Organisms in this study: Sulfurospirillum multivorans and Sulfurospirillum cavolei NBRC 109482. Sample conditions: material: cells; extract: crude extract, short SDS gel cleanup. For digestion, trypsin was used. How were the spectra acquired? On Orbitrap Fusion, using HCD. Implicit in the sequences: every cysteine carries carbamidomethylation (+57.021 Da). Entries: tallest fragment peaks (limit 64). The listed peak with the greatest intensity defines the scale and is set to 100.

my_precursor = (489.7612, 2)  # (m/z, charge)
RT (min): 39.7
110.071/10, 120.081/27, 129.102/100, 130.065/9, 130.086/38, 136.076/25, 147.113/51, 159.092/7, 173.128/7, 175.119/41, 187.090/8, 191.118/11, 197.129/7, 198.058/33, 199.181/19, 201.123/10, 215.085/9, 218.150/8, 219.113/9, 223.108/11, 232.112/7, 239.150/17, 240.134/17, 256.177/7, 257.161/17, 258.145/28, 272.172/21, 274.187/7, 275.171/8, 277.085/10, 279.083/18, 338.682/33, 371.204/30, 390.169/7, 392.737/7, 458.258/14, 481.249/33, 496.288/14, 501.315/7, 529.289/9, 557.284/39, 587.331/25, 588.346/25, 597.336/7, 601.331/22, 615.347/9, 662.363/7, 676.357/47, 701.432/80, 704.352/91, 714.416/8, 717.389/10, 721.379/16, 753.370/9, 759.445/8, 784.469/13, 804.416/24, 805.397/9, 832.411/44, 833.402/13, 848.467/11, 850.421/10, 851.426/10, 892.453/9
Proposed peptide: VRDWFQK
Match confidence: 0.98
Molecular formula: C46H67N13O11; Monoisotopic mass: 977.5083 Da; Precursor error: -0.5 ppm; Share of listed intensity explained: 48%; Protein match: Aldehyde oxidoreductase (SMUL_2101, A0AA86AMD8); Residues: 126-132; Species: Sulfurospirillum multivorans; Neutral mass: 977.508 Da
Assignments: [(120.081, "F immonium"), (129.102, "y1-18"), (130.086, "y1-17"), (147.113, "y1"), (159.092, "W immonium"), (239.150, "b2-17"), (256.177, "b2"), (257.161, "y2-18"), (258.145, "y2-17"), (275.171, "y2"), (371.204, "b3"), (481.249, "p-17^2"), (529.289, "a4"), (557.284, "b4"), (676.357, "a5"), (704.352, "b5"), (804.416, "a6"), (832.411, "b6")]